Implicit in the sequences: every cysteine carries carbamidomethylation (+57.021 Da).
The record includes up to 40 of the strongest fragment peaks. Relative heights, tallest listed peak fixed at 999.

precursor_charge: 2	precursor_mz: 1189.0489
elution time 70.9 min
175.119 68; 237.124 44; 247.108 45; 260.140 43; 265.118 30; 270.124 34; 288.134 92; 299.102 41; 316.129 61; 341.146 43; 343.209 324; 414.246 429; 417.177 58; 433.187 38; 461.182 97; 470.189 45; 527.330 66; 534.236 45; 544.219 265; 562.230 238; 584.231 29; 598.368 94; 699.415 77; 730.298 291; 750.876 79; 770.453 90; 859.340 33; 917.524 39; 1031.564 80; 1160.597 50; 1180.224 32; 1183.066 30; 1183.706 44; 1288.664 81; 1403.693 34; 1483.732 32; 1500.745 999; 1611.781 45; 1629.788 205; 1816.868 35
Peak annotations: y1 +R at 175.119; y3 +PA at 343.209; y4 +A at 414.246; y5 +I at 527.330; y6 +A at 598.368; y7 +T at 699.415; y8 +A at 770.453; y9 +F at 917.524; y10 +N at 1031.564; y11 +E at 1160.597; y12 +Q at 1288.664; y13 +D at 1403.693; y14 +P at 1500.745; y14++ at 750.876; y15 +E at 1629.788; b3 +[Gln->pyro-Glu]-QWY at 461.182; b4 +T at 562.230; y15-H2O at 1611.781; b4-H2O at 544.219; b5-H2O at 730.298; b6-H2O at 859.340; a2 at 270.124; a3 at 433.187; a4 at 534.236; int. YT-CO at 237.124; int. YT-H2O at 247.108; int. TW-CO at 260.140; int. YT at 265.118; int. TW at 288.134; int. WE at 316.129; int. PDQ at 341.146; int. TWE at 417.177; int. EPDQ at 470.189; int. PDQEN at 584.231
Rank 1: [Gln->pyro-Glu]-QWYTWEPDQENFATAIAPAR (confidence 99%)
PTMs: cyclisation to pyroglutamate on the N-terminus
Formula: C110H149N27O33
Theoretical neutral mass: 2376.0811 Da
Mass error: +0.9 ppm
Share of listed intensity explained: 95%
Bond coverage: 16 of 19
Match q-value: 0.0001
Source protein: UDP-3-O-acyl-N-acetylglucosamine deacetylase (lpxC, P72988)
Location: 168-187
Protein's organism: Synechocystis sp.
Measured neutral mass: 2376.083 Da

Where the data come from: Sample source (organism): Synechocystis sp. PCC 6803 substr. GT-I. Experimental condition: strain: PCC 6803 substrain GT-I; material: cells; medium: BG-11; setting: turbidostat photobioreactor, artificial day-night light regime, 7% CO2. The proteins had been digested by trypsin. Spectra from Q Exactive HF, fragmentation method HCD.